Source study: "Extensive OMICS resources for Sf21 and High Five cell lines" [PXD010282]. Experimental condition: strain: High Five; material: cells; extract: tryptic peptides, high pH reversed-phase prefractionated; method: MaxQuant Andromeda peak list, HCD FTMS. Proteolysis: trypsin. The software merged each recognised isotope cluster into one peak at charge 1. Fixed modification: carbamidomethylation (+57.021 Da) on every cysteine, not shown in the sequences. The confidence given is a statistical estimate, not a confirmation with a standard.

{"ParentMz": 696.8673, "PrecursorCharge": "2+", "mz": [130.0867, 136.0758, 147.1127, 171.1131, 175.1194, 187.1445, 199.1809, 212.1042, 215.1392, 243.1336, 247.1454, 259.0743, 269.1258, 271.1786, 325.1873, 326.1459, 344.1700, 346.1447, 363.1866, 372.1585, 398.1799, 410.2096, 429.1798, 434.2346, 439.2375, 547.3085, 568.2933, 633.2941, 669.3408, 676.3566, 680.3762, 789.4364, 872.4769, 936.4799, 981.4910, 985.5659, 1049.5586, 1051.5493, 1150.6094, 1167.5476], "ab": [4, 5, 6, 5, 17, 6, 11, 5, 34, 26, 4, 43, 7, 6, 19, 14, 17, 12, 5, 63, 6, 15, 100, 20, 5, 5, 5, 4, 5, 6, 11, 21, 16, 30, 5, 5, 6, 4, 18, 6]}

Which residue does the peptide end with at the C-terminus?
Residue: lysine (K).

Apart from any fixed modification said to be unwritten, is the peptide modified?
Yep: oxidation on M5.

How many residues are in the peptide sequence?
Number of residues: 12.

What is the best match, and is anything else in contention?
LETLM(ox)LELATDK - 99%

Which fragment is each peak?
y1-NH3 (130.0867); y1 (147.1127); a2 (215.1392); b2 (243.1336); y3 (363.1866); y5 (547.3085); y6 (676.3566); y7 (789.4364); y8-CH4SO (872.4769); y8 (936.4799); y9 (1049.5586); y10 (1150.6094)

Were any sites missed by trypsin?
No, none.

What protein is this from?
RAB6-interacting golgin (LOC118272799, A0A9R0D9I5, Spodoptera frugiperda), residues 295 to 306 (other genes whose proteins hold it: 2).

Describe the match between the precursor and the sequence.
theoretical_mz=696.8682; error=-1.2 ppm.

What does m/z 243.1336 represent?
Peak at m/z 243.1336, assigned b2: the first 2 residues (LE), charge 1+.